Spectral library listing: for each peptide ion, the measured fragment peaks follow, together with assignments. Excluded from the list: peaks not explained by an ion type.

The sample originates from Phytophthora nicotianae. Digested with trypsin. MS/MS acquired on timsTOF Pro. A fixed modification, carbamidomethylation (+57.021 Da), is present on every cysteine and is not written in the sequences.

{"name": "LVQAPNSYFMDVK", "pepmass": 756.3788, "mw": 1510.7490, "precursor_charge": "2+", "moz": [341.218, 412.256, 492.251, 542.255, 639.323, 699.850, 802.379, 873.451, 889.409, 1003.454, 1100.509, 1171.544, 1281.590, 1282.569, 1299.611, 1511.750], "intensity": [10, 21, 4, 3, 8, 2, 8, 4, 4, 7, 100, 32, 42, 6, 31, 22], "ann": ["b3", "b4", "y4", "y9-NH3^2", "y5", "y12^2", "y6", "b8", "y7", "y8", "y9", "y10", "y11-H2O", "y11-NH3", "y11", "parent"]}
Certainty: 0.99